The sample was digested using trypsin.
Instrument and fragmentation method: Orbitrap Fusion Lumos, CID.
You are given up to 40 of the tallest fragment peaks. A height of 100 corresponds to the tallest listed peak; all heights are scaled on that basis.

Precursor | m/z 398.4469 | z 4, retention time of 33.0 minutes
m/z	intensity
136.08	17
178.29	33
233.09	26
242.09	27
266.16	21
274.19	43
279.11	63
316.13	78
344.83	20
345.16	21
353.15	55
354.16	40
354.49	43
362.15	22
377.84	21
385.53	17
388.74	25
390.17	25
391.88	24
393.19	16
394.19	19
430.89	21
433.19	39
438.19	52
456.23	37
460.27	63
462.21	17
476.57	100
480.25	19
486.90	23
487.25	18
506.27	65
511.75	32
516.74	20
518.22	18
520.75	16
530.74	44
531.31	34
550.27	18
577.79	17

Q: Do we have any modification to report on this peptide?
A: None to report.

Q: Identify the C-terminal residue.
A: Arginine, symbol R.

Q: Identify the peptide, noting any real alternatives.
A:
1. YHHLENEHAWVR [0.99]

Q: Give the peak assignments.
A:
- 274.19: y2
- 460.27: y3
- 531.31: y4
- 266.16: y4++
- 456.23: y7++
- 520.75: y8++
- 430.89: y10+++
- 476.57: y11+++
- 438.19: b3
- 462.21: b7++
- 530.74: b8++
- 354.16: b8+++
- 377.84: b9+++
- 511.75: y8-H2O++
- 394.19: p-NH3++++
- 136.08: imm Y
- 354.49: b8+++ iso1

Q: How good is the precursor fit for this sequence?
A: From the calculated m/z, 398.4445, an error of +6.1 ppm follows.

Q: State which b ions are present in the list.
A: b3, b7, b8 and b9.

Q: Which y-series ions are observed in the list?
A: y2, y3, y4, y7, y8, y10 and y11.

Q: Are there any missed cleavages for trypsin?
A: No, none.